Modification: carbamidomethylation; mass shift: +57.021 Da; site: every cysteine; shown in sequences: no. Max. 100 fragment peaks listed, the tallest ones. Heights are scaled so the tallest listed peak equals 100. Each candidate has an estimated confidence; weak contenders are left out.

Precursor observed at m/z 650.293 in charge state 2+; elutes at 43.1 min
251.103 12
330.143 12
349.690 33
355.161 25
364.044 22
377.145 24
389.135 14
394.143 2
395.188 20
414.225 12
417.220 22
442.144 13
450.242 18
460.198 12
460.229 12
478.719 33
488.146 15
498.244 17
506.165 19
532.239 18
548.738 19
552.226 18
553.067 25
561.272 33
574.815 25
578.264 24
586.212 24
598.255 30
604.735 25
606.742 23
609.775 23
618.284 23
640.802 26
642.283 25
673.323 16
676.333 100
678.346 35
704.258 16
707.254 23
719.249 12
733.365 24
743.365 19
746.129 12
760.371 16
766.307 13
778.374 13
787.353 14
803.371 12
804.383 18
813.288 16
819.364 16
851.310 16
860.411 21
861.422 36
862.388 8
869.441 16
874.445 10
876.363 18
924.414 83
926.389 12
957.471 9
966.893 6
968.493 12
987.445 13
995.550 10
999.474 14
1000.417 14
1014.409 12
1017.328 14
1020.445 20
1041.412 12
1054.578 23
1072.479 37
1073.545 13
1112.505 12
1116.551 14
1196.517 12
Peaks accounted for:
* 450.242 = y(3)+
* 506.165 = b(4)-NH3+
* 561.272 = y(4)-H2O+
* 676.333 = y(5)+
* 704.258 = b(6)-NH3+
* 760.371 = y(6)-NH3+
* 924.414 = y(7)+
Proposed peptide: NNFM[+15.9949]TPEQFR (good)
Chemical formula: C56H82N16O18S
Bond coverage: 3 of 9
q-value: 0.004
Taxon: Escherichia coli
Order taken from the database: N1-F3, M4-T5, P6-E7, Q8-R10

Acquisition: The sample originates from Escherichia coli. Tryptic digest of Escherichia coli proteins was fractionated by strong cation exchange (SCX) StageTips and measured on a trapped ion mobility instrument. The data serve to test a model that predicts peptide collision cross section (CCS) values. Tryptic digest of E. coli proteins, SCX StageTip fractionation, LC-MS/MS on timsTOF Pro with trapped ion mobility. Sample details: run type: fraction series; extract: tryptic digest, SCX StageTip fractionation; fraction: SCX fraction 1. Digestion was done with trypsin. Acquired on timsTOF Pro.